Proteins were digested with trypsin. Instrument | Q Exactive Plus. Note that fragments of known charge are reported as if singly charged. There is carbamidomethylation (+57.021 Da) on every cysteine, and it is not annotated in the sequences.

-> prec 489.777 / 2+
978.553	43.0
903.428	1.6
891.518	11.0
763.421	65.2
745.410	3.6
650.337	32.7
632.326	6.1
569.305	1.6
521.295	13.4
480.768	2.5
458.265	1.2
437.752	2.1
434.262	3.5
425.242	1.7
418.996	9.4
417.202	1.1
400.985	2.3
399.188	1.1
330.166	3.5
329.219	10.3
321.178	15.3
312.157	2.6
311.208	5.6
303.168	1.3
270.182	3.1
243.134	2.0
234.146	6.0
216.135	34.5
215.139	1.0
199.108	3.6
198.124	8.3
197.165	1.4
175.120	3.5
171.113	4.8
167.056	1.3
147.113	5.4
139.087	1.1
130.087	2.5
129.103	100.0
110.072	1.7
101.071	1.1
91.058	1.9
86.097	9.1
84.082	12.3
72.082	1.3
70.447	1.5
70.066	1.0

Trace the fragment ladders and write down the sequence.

Precursor neutral mass is 977.539 Da (m/z 489.777, charge state 2+).

Series: y; read from: C-terminus; start: water plus a proton (19.018):
y1 147.113: +128.095 = K
y2 234.146: +87.033 = S
y3 321.178: +87.032 = S
y4 434.262: +113.084 = L/I
y5 521.295: +87.033 = S
y6 650.337: +129.042 = E
y7 763.421: +113.084 = L/I
y8 891.518: +128.097 = K
Last y ion to whole peptide (MH+): 87.03 = S

Start at 1.007 (a proton) and follow the b series from the N-terminus:
b2 216.135: +215.128 = a gap that could be K + S
b3 329.219: +113.084 = L/I
b4 458.265: +129.046 = E
b ion 745.410: +287.145 = a gap that could be M + R, or T + W
Last b ion to MH+ minus water: 215.13 = a gap that could be K + S

SKIESISSK, calculated mass 977.539 Da, is the peptide that was matched. Caveat: nothing in these steps tells L from I.

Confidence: secure, 99%
Fragment ions: 129.10 -> y1-H2O; 763.42 -> y7; 978.55 -> precursor; 216.14 -> b2; 650.34 -> y6; 321.18 -> y3; 521.30 -> y5; 84.08 -> immonium K-NH3; 891.52 -> y8; 329.22 -> b3; 86.10 -> immonium L/I; 198.12 -> b2-H2O; 632.33 -> y6-H2O; 234.15 -> y2; 311.21 -> b3-H2O; 147.11 -> y1; 199.11 -> b2-NH3; 745.41 -> b7; 330.17 -> IES internal; 434.26 -> y4; 312.16 -> IES-H2O internal; 130.09 -> y1-NH3; 480.77 -> precursor-H2O++; 437.75 -> y8-NH3++; 243.13 -> IE internal; 303.17 -> y3-H2O; 458.27 -> b4; 417.20 -> ESIS internal; 215.14 -> IE-CO internal